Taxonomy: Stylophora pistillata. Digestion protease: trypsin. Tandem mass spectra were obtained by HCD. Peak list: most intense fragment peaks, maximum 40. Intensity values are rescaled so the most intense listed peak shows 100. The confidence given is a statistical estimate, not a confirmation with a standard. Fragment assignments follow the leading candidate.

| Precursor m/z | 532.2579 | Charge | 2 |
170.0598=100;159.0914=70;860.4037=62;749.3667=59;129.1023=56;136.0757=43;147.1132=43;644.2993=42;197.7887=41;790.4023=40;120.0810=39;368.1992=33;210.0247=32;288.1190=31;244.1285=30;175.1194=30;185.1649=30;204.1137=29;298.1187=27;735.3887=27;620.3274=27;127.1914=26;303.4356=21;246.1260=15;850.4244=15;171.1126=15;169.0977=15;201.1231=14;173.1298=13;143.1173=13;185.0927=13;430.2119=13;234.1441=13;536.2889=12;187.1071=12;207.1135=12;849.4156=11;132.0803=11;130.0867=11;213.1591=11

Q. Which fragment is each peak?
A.
- 147.11: y1
- 234.14: y2
- 620.33: y6
- 749.37: y7
- 644.30: b5
- 129.10: y1-H2O
- 130.09: y1-NH3
- 860.40: y8-NH3
- 430.21: y8-H2O^2+
- 298.12: b2-NH3
- 159.09: imm W

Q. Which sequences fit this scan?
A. WQELSDASK (very high)

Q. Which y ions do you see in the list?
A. y1, y2, y6 and y7.

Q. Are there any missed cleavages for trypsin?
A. Zero.

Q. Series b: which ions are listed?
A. b5.

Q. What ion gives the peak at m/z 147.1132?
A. For m/z 147.1132, the assignment is y1: the last residue (K), charge 1+.